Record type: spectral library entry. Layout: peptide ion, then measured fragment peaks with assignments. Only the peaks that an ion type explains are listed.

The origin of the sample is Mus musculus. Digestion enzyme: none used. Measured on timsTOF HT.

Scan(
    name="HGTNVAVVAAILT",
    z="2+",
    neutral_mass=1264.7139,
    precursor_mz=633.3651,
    peaks=[(233.1473, 35, "y2+"), (389.7134, 40, "b8++"), (425.2256, 33, "b9++"), (425.7259, 33, "b9++ isotope"), (460.7556, 67, "b10++"), (580.2869, 93, "b6+"), (651.3557, 43, "a7+"), (679.3454, 68, "b7+"), (778.4235, 100, "b8+"), (849.4534, 53, "b9+"), (920.4880, 73, "b10+"), (1033.5760, 52, "b11+")]
)
Probability correct: 0.99

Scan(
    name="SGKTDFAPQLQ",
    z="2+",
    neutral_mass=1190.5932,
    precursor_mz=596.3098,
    peaks=[(339.2056, 8, "internal-PQL"), (435.1879, 11, "internal-TDFA"), (466.7248, 11, "b9++"), (485.2746, 29, "y4+"), (489.2322, 20, "b5+"), (636.3046, 20, "b6+"), (689.3231, 8, "b7-H2O+"), (707.3389, 100, "b7+"), (804.3933, 14, "b8+"), (932.4449, 16, "b9+")]
)
Probability correct: 0.98

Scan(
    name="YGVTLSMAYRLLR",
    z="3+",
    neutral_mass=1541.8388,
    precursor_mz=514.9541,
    peaks=[(221.0933, 3, "b2+"), (403.2007, 4, "b4-H2O+"), (421.2135, 3, "b4+"), (461.7690, 2, "y7++"), (505.2852, 21, "y8++"), (508.9534, 5, "parent-H2O+++"), (534.2921, 3, "b5+"), (561.8286, 20, "y9++"), (562.3299, 20, "y9++ isotope"), (603.8398, 3, "y10-NH3++"), (612.3522, 100, "y10++"), (661.8860, 36, "y11++"), (681.3926, 4, "y12-H2O++"), (690.3981, 79, "y12++"), (690.9000, 84, "y12++ isotope"), (774.4622, 2, "y6-NH3+"), (791.4910, 2, "y6+"), (992.5313, 2, "y8-NH3+")]
)
Probability correct: 0.99